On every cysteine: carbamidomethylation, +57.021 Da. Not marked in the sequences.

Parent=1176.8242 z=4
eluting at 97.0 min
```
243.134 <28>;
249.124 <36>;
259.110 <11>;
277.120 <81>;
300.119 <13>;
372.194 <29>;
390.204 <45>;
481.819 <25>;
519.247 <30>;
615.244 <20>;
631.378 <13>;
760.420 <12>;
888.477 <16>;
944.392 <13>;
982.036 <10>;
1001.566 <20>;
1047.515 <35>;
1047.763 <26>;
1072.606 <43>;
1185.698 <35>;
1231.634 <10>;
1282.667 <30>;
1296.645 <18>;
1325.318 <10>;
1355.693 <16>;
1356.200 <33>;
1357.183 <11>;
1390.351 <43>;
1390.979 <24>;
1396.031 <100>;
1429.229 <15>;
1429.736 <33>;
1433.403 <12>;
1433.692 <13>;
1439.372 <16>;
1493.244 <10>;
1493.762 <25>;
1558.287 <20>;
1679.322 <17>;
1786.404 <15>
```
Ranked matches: {"EFLEPDSWETLDQQQFFTEEELKEYENIIALQENELKK with an M+1 precursor": "30%", "EFLEPDSWETLDQQQFFTEEELKEYEN[Deamidated]IIALQENELKK": "30%", "EFLEPDSWETLDQQQ[Deamidated]FFTEEELKEYENIIALQENELKK": "10%", "EFLEPDSWETLDQ[Deamidated]QQFFTEEELKEYENIIALQENELKK": "5%", "another sequence or form": "25%"}
Taxon: Homo sapiens; Measured neutral mass: 4703.268 Da (M+1 peak)
Assignments for the first candidate: 277.120 = b2 | 390.204 = b3 | 1072.606 = y9 | 249.124 = a2 | 1185.698 = y10 | 1356.200 = y22^2+i | 1429.736 = y23^2+i | 519.247 = b4 | 372.194 = b3-H2O | 243.134 = int(LE) | 615.244 = int(PDSWE) | 1001.566 = y8 | 888.477 = y7 | 1355.693 = y22^2 | 1429.229 = y23^2 | 631.378 = y5 | 300.119 = int(PDS) | 760.420 = y6 | 259.110 = b2-H2O | 1493.244 = y24^2 | 1231.634 = y20^2

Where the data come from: Sample origin: Homo sapiens. The peptides result from digestion with trypsin. For these spectra the fragmentation method was HCD.